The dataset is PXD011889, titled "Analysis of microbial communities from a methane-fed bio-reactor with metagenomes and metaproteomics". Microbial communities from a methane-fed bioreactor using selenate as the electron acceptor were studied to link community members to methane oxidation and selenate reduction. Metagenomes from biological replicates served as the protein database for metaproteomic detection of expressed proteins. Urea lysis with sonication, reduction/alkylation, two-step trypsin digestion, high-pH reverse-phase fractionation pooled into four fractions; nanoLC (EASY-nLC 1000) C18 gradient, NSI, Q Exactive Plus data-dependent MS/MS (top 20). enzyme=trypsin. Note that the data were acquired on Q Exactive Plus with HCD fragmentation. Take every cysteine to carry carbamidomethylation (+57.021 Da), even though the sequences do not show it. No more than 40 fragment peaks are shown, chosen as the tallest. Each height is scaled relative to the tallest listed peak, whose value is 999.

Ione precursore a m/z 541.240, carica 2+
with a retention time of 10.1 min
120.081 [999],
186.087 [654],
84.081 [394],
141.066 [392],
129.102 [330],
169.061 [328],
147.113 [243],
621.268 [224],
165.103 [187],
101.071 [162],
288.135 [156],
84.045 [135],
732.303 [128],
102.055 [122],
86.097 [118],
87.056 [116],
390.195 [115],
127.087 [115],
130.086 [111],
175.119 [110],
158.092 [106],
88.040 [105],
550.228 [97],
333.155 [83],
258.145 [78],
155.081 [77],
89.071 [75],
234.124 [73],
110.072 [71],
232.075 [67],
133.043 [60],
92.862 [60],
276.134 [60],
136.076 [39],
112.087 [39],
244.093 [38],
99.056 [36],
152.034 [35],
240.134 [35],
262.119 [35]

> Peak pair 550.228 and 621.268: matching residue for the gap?
A difference of 71.040 is observed; it matches alanine (A), residue mass 71.037.

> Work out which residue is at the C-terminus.
Residue: lysine (K).

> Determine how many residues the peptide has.
9 residues.

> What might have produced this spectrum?
1. ANFQACNEK	firm, 99%

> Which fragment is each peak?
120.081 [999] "immonium F",
186.087 [654] "b2",
84.081 [394] "immonium K-NH3",
141.066 [392] "n/a",
129.102 [330] "y1-H2O",
169.061 [328] "b2-NH3",
147.113 [243] "y1",
621.268 [224] "y5",
165.103 [187] "n/a",
101.071 [162] "immonium Q",
288.135 [156] "n/a",
84.045 [135] "immonium E-H2O",
732.303 [128] "y6-NH3",
102.055 [122] "immonium E",
86.097 [118] "n/a",
87.056 [116] "immonium N",
390.195 [115] "y3",
127.087 [115] "n/a",
130.086 [111] "y1-NH3",
175.119 [110] "n/a",
158.092 [106] "a2",
88.040 [105] "n/a",
550.228 [97] "y4",
333.155 [83] "b3",
258.145 [78] "y2-H2O",
155.081 [77] "n/a",
89.071 [75] "n/a",
234.124 [73] "int NF-CO",
110.072 [71] "n/a",
232.075 [67] "int AC",
133.043 [60] "immonium C(cam)",
92.862 [60] "n/a",
276.134 [60] "int FQ",
136.076 [39] "n/a",
112.087 [39] "n/a",
244.093 [38] "int NE",
99.056 [36] "n/a",
152.034 [35] "n/a",
240.134 [35] "n/a",
262.119 [35] "int NF"